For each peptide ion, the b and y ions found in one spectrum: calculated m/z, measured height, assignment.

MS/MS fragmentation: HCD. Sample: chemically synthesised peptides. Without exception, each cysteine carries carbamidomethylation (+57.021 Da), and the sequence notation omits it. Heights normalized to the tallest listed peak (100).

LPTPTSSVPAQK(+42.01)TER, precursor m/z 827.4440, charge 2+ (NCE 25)
175.119|3% = y1
211.144|12% = b2
312.192|22% = b3
405.209|3% = y3
510.292|3% = b5
575.315|3% = y4
597.324|4% = b6
671.852|79% = y12²⁺
684.356|3% = b7
703.373|3% = y5
722.376|27% = y13²⁺
770.902|31% = y14²⁺
774.410|3% = y6
783.425|19% = b8
871.463|100% = y7
970.532|11% = y8
1057.564|12% = y9
1079.573|1% = b11
1144.596|11% = y10
1245.643|6% = y11
1342.696|42% = y12
1443.744|16% = y13
1479.769|1% = b14

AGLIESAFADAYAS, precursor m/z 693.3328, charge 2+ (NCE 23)
106.050|16% = y1
129.066|4% = b2
177.087|57% = y2
242.150|22% = b3
340.150|12% = y3
355.234|27% = b4
411.187|3% = y4
484.277|22% = b5
526.214|4% = y5
571.309|8% = b6
597.251|12% = y6
642.346|14% = b7
744.320|14% = y7
789.414|17% = b8
860.451|10% = b9
902.389|5% = y9
975.478|22% = b10
1031.432|9% = y10
1046.515|100% = b11
1209.579|34% = b12

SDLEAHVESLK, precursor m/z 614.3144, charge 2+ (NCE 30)
147.113|9% = y1
203.066|29% = b2
316.150|79% = b3
456.743|17% = y8²⁺
513.285|37% = y9²⁺
570.798|10% = y10²⁺
653.289|7% = b6
912.479|100% = y8
1025.563|22% = y9
1081.516|4% = b10
1140.589|2% = y10

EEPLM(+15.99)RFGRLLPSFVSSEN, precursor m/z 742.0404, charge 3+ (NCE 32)
133.061|100% = y1
259.092|10% = b2
262.103|14% = y2
349.135|9% = y3
436.167|10% = y4
535.236|3% = y5
566.782|4% = b9²⁺
623.324|4% = b10²⁺
679.866|23% = b11²⁺
771.909|32% = b13²⁺
804.928|5% = y14²⁺
845.443|75% = b14²⁺
866.389|8% = y8
894.977|43% = b15²⁺
938.493|26% = b16²⁺
982.009|23% = b17²⁺
983.514|15% = y17²⁺
1046.530|48% = b18²⁺

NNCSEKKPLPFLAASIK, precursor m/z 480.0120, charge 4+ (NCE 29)
147.113|23% = y1
229.093|10% = b2
245.155|4% = y5²⁺
260.197|11% = y2
301.697|3% = y6²⁺
347.229|20% = y3
389.124|6% = b3
390.197|8% = b10³⁺
418.266|40% = y4
423.758|14% = y8²⁺
439.220|5% = b11³⁺
476.915|3% = b12³⁺
489.303|100% = y5
536.266|6% = b9²⁺
563.652|5% = y15³⁺
584.793|4% = b10²⁺
601.666|10% = y16³⁺
602.387|34% = y6
658.327|28% = b11²⁺
714.869|5% = b12²⁺
749.456|12% = y7
846.508|18% = y8
1071.525|2% = b9

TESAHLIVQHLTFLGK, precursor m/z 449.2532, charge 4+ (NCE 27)
147.113|13% = y1
204.134|20% = y2
231.098|25% = b2
263.616|6% = b5²⁺
317.218|9% = y3
320.158|3% = b6²⁺
372.865|2% = b10³⁺
408.242|15% = y7²⁺
444.242|8% = b12³⁺
464.287|11% = y4
469.282|36% = y12³⁺
472.272|6% = y8²⁺
492.961|13% = y13³⁺
521.806|15% = y9²⁺
521.972|100% = y14³⁺
526.226|5% = b5
558.793|5% = b10²⁺
564.986|40% = y15³⁺
565.334|88% = y5
578.348|22% = y10²⁺
615.336|8% = b11²⁺
634.890|23% = y11²⁺
639.310|4% = b6
665.859|3% = b12²⁺
678.419|22% = y6
703.419|9% = y12²⁺
752.394|4% = b7
815.477|14% = y7
943.536|3% = y8
979.521|5% = b9
1042.604|4% = y9